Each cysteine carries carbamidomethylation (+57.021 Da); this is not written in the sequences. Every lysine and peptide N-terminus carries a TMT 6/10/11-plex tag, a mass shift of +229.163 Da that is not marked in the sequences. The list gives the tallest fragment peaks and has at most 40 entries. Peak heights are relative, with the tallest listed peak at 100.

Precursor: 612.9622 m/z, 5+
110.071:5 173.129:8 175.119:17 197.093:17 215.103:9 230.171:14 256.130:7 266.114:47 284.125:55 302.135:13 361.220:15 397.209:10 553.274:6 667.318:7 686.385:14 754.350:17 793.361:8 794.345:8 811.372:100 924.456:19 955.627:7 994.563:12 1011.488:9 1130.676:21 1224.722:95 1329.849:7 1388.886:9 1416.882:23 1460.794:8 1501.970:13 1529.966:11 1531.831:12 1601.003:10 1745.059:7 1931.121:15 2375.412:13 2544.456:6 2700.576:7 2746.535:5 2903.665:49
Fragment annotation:
175.119 → y(1)
361.220 → y(3)
686.385 → y(6)
1130.676 → y(8)
1460.794 → y(12)
1531.831 → y(13)
1329.849 → b(5)
1416.882 → b(6)
1529.966 → b(7)
1601.003 → b(8)
1745.059 → b(10)
1931.121 → b(12)
2375.412 → b(14)
2700.576 → b(17)
1388.886 → a(6)
1501.970 → a(7)
284.125 → internal DVS-H2O
302.135 → internal DVS
230.171 → tag ion
Candidate sequences:
- EKKQQSIAGSADSKPIDVSR: high, 90%
Formula: C121[13C]16H234N32[15N]4O41 | Calculated monoisotopic mass: 3059.7750 Da | Precursor error: -0.1 ppm | Bond coverage: 9 of 19 | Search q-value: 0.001 | Protein's organism: Homo sapiens

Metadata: The biological material was derived from Homo sapiens. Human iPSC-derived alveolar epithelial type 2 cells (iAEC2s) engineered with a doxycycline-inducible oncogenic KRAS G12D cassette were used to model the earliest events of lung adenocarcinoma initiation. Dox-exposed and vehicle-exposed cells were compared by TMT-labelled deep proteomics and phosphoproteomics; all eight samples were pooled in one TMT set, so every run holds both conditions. Sample conditions: strain: iPSC line with NKX2-1 GFP and SFTPC tdTomato reporters; material: iPSC-derived alveolar epithelial type 2 cells; genotype: doxycycline-inducible KRAS G12D in AAVS1; extract: whole proteome; tmt mix: doxycycline vs vehicle. The peptides result from digestion with trypsin. Acquisition instrument: Q Exactive HF-X. Where isotope peaks gave a fragment's charge, it was converted to its singly charged m/z.